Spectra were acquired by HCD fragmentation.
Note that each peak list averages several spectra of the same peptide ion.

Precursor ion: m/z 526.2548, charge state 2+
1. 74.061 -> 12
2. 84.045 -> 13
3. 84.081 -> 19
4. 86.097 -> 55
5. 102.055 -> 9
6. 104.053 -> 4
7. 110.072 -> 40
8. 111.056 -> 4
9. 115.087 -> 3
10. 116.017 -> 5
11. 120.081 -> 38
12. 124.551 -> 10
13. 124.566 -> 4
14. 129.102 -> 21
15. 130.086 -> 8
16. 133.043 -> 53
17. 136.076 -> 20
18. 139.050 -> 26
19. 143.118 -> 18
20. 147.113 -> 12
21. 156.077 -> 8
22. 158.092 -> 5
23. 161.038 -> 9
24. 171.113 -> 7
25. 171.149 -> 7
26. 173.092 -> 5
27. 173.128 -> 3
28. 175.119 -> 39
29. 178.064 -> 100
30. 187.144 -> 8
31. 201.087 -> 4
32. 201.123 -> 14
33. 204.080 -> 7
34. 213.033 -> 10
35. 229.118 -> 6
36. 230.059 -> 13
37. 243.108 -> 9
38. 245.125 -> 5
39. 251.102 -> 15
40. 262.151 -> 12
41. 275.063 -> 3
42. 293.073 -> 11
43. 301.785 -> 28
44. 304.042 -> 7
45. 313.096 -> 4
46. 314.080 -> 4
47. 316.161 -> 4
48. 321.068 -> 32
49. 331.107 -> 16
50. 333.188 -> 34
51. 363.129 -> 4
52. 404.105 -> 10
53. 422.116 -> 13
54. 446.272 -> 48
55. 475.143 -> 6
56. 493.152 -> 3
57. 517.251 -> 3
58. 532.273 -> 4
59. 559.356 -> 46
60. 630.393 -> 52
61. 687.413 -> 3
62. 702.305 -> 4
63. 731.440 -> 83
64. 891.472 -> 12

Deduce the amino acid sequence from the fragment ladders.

The neutral mass calculated from the precursor m/z 526.2548 and charge 2+ is 1050.495 Da.

We read the y series from the C-terminus, starting from water plus a proton (19.018):
y1 175.119: +156.101 = R
y2 262.151: +87.032 = S
y3 333.188: +71.037 = A
y4 446.272: +113.084 = L/I
y5 559.356: +113.084 = L/I
y6 630.393: +71.037 = A
y7 731.440: +101.047 = T
y 891.472: +160.032 = a gap, perhaps C + G
Intact peptide (MH+) less the final y ion: 160.03 = a gap, perhaps C + G

b ladder, read from the N-terminal end, beginning with a proton (1.007):
b 321.068: +320.061 = residues not identified by this step
b 422.116: +101.048 = T
b 493.152: +71.036 = A

What the steps support is [160.03][160.032]TALLASR; they leave the rest open. L is written for L/I.

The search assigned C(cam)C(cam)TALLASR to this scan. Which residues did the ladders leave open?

C(cam) accounts for the 160.03 gap (calc. 160.031).
C(cam) accounts for the 160.032 gap (calc. 160.031).
The peptide's calculated mass is 1050.495 Da.

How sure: confident, 99%
Ion assignments: imm. T (74.061); imm. L/I (86.097); a1 (133.043); y1-NH3 (158.092); int TA (173.092); y1 (175.119); y2-NH3 (245.125); y2 (262.151); a2 (293.073); y3-NH3 (316.161); b2 (321.068); y3 (333.188); b3-H2O (404.105); b3 (422.116); y4 (446.272); b4-H2O (475.143); b4 (493.152); precursor-H2O++ (517.251); y5 (559.356); y6 (630.393); y7 (731.440); y8 (891.472)